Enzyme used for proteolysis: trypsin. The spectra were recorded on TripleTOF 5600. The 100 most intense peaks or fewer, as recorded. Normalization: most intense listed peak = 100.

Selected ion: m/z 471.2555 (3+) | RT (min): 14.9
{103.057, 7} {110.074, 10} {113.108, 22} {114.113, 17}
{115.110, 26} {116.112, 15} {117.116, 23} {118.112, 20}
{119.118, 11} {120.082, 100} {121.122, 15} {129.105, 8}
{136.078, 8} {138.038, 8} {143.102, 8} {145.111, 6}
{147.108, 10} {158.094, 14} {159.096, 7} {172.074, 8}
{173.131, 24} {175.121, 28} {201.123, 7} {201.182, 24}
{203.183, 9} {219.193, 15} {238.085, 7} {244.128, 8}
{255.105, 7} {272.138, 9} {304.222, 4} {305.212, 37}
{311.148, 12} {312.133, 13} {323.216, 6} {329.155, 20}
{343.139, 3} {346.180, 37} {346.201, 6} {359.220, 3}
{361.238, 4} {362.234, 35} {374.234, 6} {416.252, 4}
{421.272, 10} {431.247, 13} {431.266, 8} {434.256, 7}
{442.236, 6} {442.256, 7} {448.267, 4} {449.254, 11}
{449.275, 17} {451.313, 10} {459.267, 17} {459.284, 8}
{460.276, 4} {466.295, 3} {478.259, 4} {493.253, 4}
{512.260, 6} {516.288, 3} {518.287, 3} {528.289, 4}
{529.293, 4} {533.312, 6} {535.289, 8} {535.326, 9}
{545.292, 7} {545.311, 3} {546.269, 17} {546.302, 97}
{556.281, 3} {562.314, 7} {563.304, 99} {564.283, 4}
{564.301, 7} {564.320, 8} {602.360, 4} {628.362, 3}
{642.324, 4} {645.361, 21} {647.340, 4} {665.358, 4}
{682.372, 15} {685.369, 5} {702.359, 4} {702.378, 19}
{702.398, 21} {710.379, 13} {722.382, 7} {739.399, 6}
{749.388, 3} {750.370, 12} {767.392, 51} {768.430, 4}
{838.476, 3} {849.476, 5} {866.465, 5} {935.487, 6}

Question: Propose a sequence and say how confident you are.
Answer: [iTRAQ8plex]-GSNFGVSIGNR - very strong

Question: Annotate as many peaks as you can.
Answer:
m/z 113.11: reporter ion
m/z 114.11: reporter ion
m/z 115.11: reporter ion
m/z 116.11: reporter ion
m/z 117.12: reporter ion
m/z 118.11: reporter ion
m/z 119.12: reporter ion
m/z 121.12: reporter ion
m/z 158.09: y1-NH3+
m/z 175.12: y1+
m/z 201.12: internal-SI
m/z 244.13: internal-GVS
m/z 272.14: y2-NH3+
m/z 305.21: whole tag
m/z 329.16: y3-NH3+
m/z 346.18: y3+
m/z 362.23: b1+
m/z 421.27: a2+
m/z 431.25: b2-H2O+
m/z 442.24: y4-NH3+
m/z 449.28: b2+
m/z 459.27: y4+
m/z 528.29: y5-H2O+
m/z 545.29: b3-H2O+
m/z 546.30: y5+
m/z 563.30: b3+
m/z 645.36: y6+
m/z 685.37: y7-NH3+
m/z 702.40: y7+
m/z 710.38: b4+
m/z 739.40: a5+
m/z 749.39: b5-H2O+
m/z 750.37: b5-NH3+
m/z 767.39: b5+
m/z 838.48: a6+
m/z 866.47: b6+
m/z 935.49: b7-H2O+

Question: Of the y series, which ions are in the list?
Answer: y1, y3, y4, y5, y6 and y7.